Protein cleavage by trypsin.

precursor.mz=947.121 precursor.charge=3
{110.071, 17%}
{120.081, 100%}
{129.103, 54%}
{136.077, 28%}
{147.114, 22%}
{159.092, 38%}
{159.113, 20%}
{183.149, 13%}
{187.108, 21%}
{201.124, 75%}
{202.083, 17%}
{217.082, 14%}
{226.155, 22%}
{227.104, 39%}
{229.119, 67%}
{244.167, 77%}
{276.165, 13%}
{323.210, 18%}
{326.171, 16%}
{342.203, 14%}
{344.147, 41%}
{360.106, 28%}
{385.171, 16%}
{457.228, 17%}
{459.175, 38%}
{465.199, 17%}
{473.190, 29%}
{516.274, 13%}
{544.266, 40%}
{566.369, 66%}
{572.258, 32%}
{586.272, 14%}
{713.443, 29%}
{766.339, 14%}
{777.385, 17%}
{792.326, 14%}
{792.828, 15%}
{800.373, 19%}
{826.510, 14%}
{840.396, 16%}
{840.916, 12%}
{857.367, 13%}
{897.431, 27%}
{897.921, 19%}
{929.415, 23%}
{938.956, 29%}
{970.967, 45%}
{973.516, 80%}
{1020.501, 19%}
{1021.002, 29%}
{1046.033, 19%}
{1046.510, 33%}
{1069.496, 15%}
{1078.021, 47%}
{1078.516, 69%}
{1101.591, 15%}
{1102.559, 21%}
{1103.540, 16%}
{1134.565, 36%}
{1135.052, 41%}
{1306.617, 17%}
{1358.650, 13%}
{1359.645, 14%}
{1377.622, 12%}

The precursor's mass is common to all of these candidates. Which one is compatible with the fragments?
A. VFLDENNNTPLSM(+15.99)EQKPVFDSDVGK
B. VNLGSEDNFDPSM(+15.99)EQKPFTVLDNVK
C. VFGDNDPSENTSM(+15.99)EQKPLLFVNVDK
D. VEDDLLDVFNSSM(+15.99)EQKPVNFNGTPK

VEDDLLDVFNSSM(+15.99)EQKPVNFNGTPK, listed as D. Totals of matched b and y ions: 2 for A, 1 for B, 1 for C and 16 for D.

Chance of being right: 0.99
Fragment assignments: imm(F) = 120.08, y9 = 973.52, y2 = 244.17, a2 = 201.12, y19^2 13C = 1078.52, b2 = 229.12, y1-H2O = 129.10, y19^2 = 1078.02, y17^2 = 970.97, b3 = 344.15, a5 = 544.27, b4 = 459.18, y20^2 = 1134.57, b9 = 1046.51, b5 = 572.26, y18^2 13C = 1021.00, int(EDDL) = 473.19, int(EDD) = 360.11, y16^2 = 897.43, y1 = 147.11, y2-H2O = 226.16, y20-CH4SO^2 = 1102.56, b7 = 800.37, y18^2 = 1020.50, y7 = 777.39, int(NS) = 202.08, int(DDLL) = 457.23, y19-NH3^2 = 1069.50, int(DLL) = 342.20, y5 = 516.27